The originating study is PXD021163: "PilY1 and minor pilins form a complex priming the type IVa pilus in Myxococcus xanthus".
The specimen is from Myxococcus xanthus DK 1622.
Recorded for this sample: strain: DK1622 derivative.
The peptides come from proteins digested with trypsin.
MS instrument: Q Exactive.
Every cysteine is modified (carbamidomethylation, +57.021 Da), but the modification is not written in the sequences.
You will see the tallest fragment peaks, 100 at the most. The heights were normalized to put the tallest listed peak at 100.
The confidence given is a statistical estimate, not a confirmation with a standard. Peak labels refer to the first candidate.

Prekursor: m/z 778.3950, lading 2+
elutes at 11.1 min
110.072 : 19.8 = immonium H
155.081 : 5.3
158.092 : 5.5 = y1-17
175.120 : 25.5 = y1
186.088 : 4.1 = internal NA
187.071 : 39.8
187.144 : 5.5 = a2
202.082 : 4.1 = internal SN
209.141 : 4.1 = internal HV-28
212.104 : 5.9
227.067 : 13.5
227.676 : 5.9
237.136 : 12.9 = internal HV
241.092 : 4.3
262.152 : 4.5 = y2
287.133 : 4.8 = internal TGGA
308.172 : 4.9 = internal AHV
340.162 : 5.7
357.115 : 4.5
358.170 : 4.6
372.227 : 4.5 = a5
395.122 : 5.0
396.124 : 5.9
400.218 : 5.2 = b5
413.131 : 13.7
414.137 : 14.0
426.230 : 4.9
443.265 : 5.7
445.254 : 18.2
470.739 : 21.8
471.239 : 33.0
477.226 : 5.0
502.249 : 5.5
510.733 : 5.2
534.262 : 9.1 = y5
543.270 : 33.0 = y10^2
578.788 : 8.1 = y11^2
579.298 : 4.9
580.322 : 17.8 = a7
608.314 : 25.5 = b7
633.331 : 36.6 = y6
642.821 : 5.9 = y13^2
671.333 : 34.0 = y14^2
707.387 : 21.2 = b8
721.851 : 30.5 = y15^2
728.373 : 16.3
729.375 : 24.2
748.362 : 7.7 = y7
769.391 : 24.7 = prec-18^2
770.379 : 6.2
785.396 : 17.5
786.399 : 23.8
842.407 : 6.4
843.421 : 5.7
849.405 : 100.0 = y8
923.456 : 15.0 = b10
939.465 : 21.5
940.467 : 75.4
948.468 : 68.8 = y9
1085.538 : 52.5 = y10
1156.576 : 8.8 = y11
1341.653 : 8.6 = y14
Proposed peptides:
  LTGGAAHVTDVSNASR - 0.99
Modified residues: none; Theoretical neutral mass: 1554.7750 Da; Error: +0.3 ppm; Share of listed intensity explained: 59%; Backbone bonds with an ion: 12 of 15; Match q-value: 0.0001; Protein match: Glycerol kinase (glpK, Q1CXI5); Protein positions: 174-189; Species: Myxococcus xanthus; Observed mass: 1554.775 Da